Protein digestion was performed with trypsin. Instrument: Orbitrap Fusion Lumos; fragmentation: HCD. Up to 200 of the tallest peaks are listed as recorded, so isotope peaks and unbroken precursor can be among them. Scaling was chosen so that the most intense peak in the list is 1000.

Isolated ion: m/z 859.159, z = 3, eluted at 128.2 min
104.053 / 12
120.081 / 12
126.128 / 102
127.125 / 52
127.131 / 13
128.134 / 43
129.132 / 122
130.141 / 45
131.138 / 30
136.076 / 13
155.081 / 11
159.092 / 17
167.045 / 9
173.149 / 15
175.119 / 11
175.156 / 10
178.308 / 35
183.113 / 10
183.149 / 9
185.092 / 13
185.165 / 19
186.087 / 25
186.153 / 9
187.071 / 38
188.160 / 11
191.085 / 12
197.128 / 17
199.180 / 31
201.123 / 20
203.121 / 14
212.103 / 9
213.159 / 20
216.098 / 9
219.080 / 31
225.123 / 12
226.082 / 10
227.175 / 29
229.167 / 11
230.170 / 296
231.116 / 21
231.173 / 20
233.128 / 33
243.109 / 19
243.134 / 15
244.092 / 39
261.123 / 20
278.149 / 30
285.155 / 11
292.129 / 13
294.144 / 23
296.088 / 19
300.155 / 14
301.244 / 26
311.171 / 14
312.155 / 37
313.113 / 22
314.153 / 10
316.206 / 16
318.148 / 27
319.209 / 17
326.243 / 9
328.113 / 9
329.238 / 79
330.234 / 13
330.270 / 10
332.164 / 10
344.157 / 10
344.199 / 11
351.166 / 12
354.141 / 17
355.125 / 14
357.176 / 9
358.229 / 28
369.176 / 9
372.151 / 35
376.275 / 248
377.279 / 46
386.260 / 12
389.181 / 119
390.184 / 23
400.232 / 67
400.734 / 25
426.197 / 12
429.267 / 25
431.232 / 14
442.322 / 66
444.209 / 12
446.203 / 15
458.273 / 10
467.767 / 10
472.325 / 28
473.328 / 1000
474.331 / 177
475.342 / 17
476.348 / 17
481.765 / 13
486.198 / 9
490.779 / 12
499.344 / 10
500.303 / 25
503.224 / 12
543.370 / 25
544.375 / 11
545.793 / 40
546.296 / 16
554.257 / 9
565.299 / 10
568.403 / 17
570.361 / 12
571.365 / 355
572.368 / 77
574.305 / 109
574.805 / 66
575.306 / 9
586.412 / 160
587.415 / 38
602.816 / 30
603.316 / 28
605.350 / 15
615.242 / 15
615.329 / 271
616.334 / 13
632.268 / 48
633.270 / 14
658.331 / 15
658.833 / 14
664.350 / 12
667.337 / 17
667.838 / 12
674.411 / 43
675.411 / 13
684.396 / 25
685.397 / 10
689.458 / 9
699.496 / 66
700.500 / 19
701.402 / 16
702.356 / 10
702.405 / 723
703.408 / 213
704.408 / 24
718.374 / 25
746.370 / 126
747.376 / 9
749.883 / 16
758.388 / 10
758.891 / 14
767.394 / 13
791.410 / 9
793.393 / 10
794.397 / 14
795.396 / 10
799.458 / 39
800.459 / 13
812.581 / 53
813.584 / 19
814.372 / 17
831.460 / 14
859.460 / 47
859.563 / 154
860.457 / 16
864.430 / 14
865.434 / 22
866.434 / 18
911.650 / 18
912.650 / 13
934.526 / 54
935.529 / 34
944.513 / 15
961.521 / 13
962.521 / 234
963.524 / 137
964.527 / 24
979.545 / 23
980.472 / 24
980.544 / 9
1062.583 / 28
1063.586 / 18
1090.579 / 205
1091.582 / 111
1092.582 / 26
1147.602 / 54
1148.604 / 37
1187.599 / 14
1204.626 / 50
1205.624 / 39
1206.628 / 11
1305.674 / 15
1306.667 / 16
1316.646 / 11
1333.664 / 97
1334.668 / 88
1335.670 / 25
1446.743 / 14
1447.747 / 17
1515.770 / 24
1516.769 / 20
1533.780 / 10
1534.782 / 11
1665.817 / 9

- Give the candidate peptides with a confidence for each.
  [TMT6plex]-VLEMPYQGGELSMVILLPK[TMT6plex], 99%

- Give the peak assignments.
  104.053 (imm(M)), 126.128 (reporter ion), 127.125 (reporter ion), 127.131 (reporter ion), 128.134 (reporter ion), 129.132 (reporter ion), 130.141 (reporter ion), 131.138 (reporter ion), 136.076 (imm(Y)), 183.113 (internal-LS-H2O), 185.165 (internal-VI-CO), 186.087 (internal-QG), 187.071 (internal-GE), 191.085 (internal-SM-CO), 199.180 (internal-IL-CO), 201.123 (internal-LS), 203.121 (internal-MV-CO), 213.159 (internal-VI), 219.080 (internal-SM), 225.123 (internal-LE-H2O), 226.082 (internal-GGE-H2O), 227.175 (internal-IL), 230.170 (cleaved tag), 231.116 (internal-MV), 231.173 (cleaved tag 13C), 233.128 (internal-PY-CO), 243.109 (internal-QGG), 243.134 (internal-LE), 244.092 (internal-GGE), 261.123 (internal-PY), 292.129 (internal-YQ), 300.155 (internal-GEL), 301.244 (a1+), 314.153 (internal-LSM-H2O), 318.148 (internal-SMV), 326.243 (internal-VIL), 329.238 (b1+), 332.164 (internal-LSM), 344.199 (internal-MVI), 357.176 (internal-GGEL), 372.151 (internal-QGGE), 376.275 (y1+), 377.279 (y1+ 13C), 389.181 (internal-PYQ), 390.184 (internal-PYQ 13C), 431.232 (internal-LSMV), 442.322 (b2+), 446.203 (internal-PYQG), 473.328 (y2+), 474.331 (y2+ 13C), 503.224 (internal-PYQGG), 543.370 (a3+), 544.375 (a3+ 13C), 568.403 (y3-H2O+), 571.365 (b3+), 572.368 (b3+ 13C), 586.412 (y3+), 587.415 (y3+ 13C), 632.268 (internal-PYQGGE), 633.270 (internal-PYQGGE 13C), 674.411 (a4+), 675.411 (a4+ 13C), 684.396 (b4-H2O+), 685.397 (b4-H2O+ 13C), 699.496 (y4+), 700.500 (y4+ 13C), 702.405 (b4+), 703.408 (b4+ 13C), 704.408 (b4+ 13C2), 799.458 (b5+), 800.459 (b5+ 13C), 812.581 (y5+), 813.584 (y5+ 13C), 911.650 (y6+), 912.650 (y6+ 13C), 934.526 (a6+), 935.529 (a6+ 13C), 944.513 (b6-H2O+), 962.521 (b6+), 963.524 (b6+ 13C), 964.527 (b6+ 13C2), 1062.583 (a7+), 1063.586 (a7+ 13C), 1090.579 (b7+), 1091.582 (b7+ 13C), 1092.582 (b7+ 13C2), 1147.602 (b8+), 1148.604 (b8+ 13C), 1187.599 (b9-NH3+), 1204.626 (b9+), 1205.624 (b9+ 13C), 1206.628 (b9+ 13C2), 1305.674 (a10+), 1306.667 (a10+ 13C), 1316.646 (b10-NH3+), 1333.664 (b10+), 1334.668 (b10+ 13C), 1335.670 (b10+ 13C2), 1446.743 (b11+), 1447.747 (b11+ 13C), 1515.770 (b12-H2O+), 1516.769 (b12-H2O+ 13C), 1533.780 (b12+), 1534.782 (b12+ 13C)

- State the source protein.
  Leukocyte elastase inhibitor A (Serpinb1a, Q9D154), residues 216 to 234.